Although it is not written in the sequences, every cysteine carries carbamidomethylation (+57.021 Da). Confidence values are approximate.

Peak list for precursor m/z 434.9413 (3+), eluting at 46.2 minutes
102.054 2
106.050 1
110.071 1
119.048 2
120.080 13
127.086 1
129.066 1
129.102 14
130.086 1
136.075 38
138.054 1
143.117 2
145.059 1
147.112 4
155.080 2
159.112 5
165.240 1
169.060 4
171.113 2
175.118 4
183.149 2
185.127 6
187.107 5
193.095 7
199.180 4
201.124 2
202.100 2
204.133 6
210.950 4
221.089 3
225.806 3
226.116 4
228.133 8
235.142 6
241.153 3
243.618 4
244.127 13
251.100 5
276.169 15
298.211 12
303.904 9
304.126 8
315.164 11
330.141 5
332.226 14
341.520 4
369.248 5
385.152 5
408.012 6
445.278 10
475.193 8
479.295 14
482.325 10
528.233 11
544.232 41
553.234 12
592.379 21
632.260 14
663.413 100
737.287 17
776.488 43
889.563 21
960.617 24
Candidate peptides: {"VSGVALLALFKGK": "almost certain"}
Mods: none | Chemical formula: C62H107N15O15 | Theoretical neutral mass: 1301.8071 Da | Error: -3.9 ppm | Matched intensity: 49% | Backbone bonds with an ion: 9 of 12 | Measured neutral mass: 1301.802 Da | Order not fixed by the main ion series: V1-S2, A5-L7
Annotated peaks: 663.41 -> y6 | 960.62 -> y9 | 592.38 -> y5 | 276.17 -> internal FK | 332.23 -> y3 | 129.10 -> y1-18 | 479.30 -> y4 | 244.13 -> b3 | 120.08 -> immonium F | 298.21 -> internal ALL | 315.16 -> internal SGVA | 445.28 -> internal LALF | 228.13 -> internal GVA | 185.13 -> internal AL | 204.13 -> y2 | 369.25 -> internal ALLA | 159.11 -> a2 | 187.11 -> b2 | 147.11 -> y1 | 226.12 -> b3-18 | 171.11 -> internal VA | 143.12 -> internal VA-28 | 130.09 -> y1-17 | 145.06 -> internal SG

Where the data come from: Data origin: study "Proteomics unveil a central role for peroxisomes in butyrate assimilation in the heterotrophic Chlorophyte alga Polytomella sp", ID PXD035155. Sample from Polytomella sp. SAG 198.80. Sample conditions: strain: SAG 198.80; material: cells; medium: HAP medium with acetate (1 gC/L); time: exponential growth phase. Cleaved with trypsin. Acquired on Q Exactive HF.